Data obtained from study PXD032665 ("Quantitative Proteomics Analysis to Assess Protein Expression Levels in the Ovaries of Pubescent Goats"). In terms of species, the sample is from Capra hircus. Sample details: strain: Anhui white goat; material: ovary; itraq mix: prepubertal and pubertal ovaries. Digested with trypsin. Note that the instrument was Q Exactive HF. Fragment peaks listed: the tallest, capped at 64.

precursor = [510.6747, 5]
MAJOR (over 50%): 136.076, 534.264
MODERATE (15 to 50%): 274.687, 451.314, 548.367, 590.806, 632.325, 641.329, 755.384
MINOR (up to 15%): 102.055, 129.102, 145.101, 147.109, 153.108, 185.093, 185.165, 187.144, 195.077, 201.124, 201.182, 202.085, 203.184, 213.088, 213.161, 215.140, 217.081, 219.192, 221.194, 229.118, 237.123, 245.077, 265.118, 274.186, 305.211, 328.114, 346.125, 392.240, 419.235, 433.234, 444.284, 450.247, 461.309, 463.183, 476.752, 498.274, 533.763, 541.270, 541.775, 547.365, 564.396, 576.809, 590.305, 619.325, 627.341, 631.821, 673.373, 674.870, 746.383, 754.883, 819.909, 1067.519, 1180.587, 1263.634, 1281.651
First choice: (+304.21)-RPC(+57.02)FSDLTLDETYVPK(+304.21) [high, 99%]
Modified residues: an iTRAQ 8-plex tag on the N-terminus, carbamidomethylation on C3 and an iTRAQ 8-plex tag on K16 | Calculated mass: 2548.3457 Da | Precursor error: -3.4 ppm | Bond coverage: 10 of 15 | Observed mass: 2548.337 Da | Residues the ladder does not order: P2-F4, L9-D10, T12-V14
Matched peaks:
- 102.055: imm E
- 136.076: imm Y
- 201.124: internal DL-CO
- 217.081: internal DE-CO
- 229.118: internal DL
- 237.123: internal TY-CO
- 245.077: internal DE
- 265.118: internal TY
- 274.687: y2++
- 305.211: tag ion
- 328.114: internal DET-H2O
- 346.125: internal DET
- 433.234: b4++
- 451.314: y1
- 461.309: b1
- 476.752: b5++
- 534.264: b6++
- 548.367: y2
- 590.806: b7++
- 632.325: b8-H2O++
- 641.329: b8++
- 746.383: b10-H2O++
- 755.384: b10++
- 819.909: b11++
- 1067.519: b6
- 1263.634: b8-H2O
- 1281.651: b8